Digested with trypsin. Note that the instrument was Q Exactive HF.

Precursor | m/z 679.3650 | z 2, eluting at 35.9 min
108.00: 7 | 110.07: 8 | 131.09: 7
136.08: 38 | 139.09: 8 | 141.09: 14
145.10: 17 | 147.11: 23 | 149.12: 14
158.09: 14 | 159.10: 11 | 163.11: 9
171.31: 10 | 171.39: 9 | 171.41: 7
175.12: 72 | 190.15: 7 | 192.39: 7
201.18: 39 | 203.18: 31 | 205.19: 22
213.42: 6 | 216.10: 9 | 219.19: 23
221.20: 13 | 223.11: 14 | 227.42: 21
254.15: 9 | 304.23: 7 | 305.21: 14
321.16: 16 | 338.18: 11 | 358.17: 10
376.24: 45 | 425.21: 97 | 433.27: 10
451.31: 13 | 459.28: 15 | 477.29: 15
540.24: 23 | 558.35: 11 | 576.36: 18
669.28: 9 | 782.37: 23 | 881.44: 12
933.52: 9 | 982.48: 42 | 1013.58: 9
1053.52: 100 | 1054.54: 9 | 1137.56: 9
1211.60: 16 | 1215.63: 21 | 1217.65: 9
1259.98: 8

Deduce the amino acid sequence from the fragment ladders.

Precursor record: m/z 679.3650 | charge 2+ | neutral mass 1356.715 Da.

Starting from water plus a proton (19.018), the y series reads from the C-terminus:
y1 175.12: +156.10 = R
y2 338.18: +163.06 = Y
y3 425.21: +87.03 = S
y4 540.24: +115.03 = D
y5 669.28: +129.04 = E
y6 782.37: +113.09 = L/I
y7 881.44: +99.07 = V
y8 982.48: +101.04 = T
From the last y ion to the intact peptide (MH+): 375.24 = A with the terminal +304.21

b ladder (N-terminus first), start = proton (1.007):
b1 376.24: +375.23 = A with the terminal +304.21
b2 477.29: +101.05 = T
b3 576.36: +99.07 = V
b? 933.52: +357.16 = a gap, left open
Delta (MH+ - H2O - last b): 406.19 = a gap, left open

The peptide comes out as (+304.21)-ATVLEDSYR, calculated mass 1356.719 Da. Telling L from I takes more than these masses.

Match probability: 0.99
Peaks accounted for: 425.21 y_3, 175.12 y_1, 376.24 b_1, 982.48 y_8, 136.08 imm Y, 540.24 y_4, 782.37 y_6, 576.36 b_3, 321.16 y_2-17, 459.28 b_2-18, 477.29 b_2, 158.09 y_1-17, 305.21 cleaved tag, 881.44 y_7, 558.35 b_3-18, 338.18 y_2, 933.52 b_6, 669.28 y_5